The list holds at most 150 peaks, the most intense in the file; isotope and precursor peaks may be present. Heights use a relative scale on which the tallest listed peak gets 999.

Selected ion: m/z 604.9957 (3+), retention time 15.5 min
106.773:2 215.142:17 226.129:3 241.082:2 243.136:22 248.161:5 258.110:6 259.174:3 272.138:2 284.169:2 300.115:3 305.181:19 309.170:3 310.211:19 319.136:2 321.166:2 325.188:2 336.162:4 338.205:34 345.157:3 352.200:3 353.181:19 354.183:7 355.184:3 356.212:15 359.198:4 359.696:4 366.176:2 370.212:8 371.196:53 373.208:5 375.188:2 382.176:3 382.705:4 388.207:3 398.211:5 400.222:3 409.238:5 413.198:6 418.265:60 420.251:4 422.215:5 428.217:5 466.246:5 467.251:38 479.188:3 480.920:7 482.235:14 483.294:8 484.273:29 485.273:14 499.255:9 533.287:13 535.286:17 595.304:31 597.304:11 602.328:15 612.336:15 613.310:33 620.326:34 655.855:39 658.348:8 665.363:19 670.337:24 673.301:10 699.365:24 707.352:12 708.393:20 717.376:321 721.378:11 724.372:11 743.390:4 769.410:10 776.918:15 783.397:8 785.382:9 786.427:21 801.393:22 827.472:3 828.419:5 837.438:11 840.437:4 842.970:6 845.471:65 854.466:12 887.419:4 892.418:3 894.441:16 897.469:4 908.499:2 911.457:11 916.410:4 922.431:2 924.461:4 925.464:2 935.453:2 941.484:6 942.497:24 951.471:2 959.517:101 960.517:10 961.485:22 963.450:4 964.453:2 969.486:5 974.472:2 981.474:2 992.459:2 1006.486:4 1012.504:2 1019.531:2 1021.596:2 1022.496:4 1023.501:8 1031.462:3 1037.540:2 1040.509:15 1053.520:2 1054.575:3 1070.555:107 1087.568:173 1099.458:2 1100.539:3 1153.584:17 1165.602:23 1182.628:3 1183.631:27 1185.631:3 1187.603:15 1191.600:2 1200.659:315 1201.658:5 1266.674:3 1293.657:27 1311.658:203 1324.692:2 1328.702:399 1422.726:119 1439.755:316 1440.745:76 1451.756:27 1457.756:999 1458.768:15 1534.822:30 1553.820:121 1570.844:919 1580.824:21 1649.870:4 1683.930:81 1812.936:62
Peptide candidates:
1) ELIEQLQNKPSDLGTK: 99%
Modified residues: none
Elemental formula: C78H133N21O28
Calculated monoisotopic mass: 1811.9629 Da
Mass error: +1.3 ppm
Matched intensity: 79%
Cleavages seen: 14 of 15
Source protein: Stress-induced-phosphoprotein 1 (Stip1, Q60864)
Order not fixed by the main ion series: T15-K16
Annotation: a(2) (215.142), b(2) (243.136), y(2) (248.161), int. EQ (258.110), y(3) (305.181), b(3)-H2O (338.205), b(3) (356.212), y(7)^2+ (359.198), y(4) (418.265), b(4)-H2O (467.251), int. LIEQ (484.273), int. LIEQ 13C (485.273), y(5) (533.287), y(10)-H2O^2+ (535.286), b(5)-H2O (595.304), b(5) (613.310), y(6) (620.326), y(12)-H2O^2+ (655.855), y(7)-H2O (699.365), b(6)-H2O (708.393), y(7) (717.376), y(14)-H2O^2+ (776.918), b(14)^2+ (783.397), y(8)-H2O (827.472), b(7)-NH3 (837.438), y(8) (845.471), b(7) (854.466), y(9)-H2O (941.484), y(9)-NH3 (942.497), b(8)-NH3 (951.471), y(9) (959.517), y(9) 13C (960.517), y(10)-NH3 (1070.555), y(10) (1087.568), y(11)-H2O (1182.628), y(11)-NH3 (1183.631), y(11) (1200.659), y(11) 13C (1201.658), y(12) (1328.702), y(13)-H2O (1439.755), y(13) (1457.756), y(13) 13C (1458.768), y(14)-NH3 (1553.820), y(14) (1570.844), y(15) (1683.930)

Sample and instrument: The analysed material came from Mus musculus. The proteins underwent trypsin digestion. Which instrument? timsTOF Pro.